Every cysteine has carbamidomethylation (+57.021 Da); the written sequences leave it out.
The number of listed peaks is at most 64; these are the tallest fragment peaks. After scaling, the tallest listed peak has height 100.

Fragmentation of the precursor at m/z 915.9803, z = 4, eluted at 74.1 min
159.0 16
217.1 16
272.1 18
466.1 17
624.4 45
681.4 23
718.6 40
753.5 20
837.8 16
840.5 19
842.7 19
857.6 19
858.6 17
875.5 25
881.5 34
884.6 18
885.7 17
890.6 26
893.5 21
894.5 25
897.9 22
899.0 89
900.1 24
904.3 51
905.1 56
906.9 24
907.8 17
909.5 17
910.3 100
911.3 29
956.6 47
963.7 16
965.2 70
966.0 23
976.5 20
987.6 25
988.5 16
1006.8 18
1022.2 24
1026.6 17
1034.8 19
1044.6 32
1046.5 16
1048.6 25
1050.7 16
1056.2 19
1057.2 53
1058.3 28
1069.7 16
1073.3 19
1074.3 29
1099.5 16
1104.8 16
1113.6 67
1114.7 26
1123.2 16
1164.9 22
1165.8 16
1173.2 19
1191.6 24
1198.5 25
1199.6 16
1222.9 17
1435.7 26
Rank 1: VVQGHQQLDSYKNGFLNLALPFFGFSEPLAAPR
How sure: 0.90
Alternative assignments: none
Calculated mass: 3659.8889 Da
Matched intensity: 34%
Cleavages seen: 11 of 32
Protein: Ubiquitin-like modifier-activating enzyme 1 (Uba1, Q02053)
Taxon: Mus musculus
Observed mass: 3659.892 Da
Peak annotations: 272.1: y2 +PR | 624.4: y6 | 753.5: y7 +E | 840.5: y8 +S | 987.6: y9 +F | 1044.6: y10 +G | 1191.6: y11 +F | 1435.7: y13 +PF | 718.6: y13++ | 890.6: b8 | 965.2: b17++ | 1057.2: b19++ +LA | 1113.6: b20++ +L | 1026.6: y10-H2O | 899.0: b16-H2O++ | 1104.8: b20-H2O++

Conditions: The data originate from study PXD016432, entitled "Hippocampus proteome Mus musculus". The sample is from Mus musculus. The sample was digested using trypsin. The instrument in this experiment was Orbitrap Fusion ETD; ions were fragmented by HCD. Fragment m/z values are accurate only to about 0.5.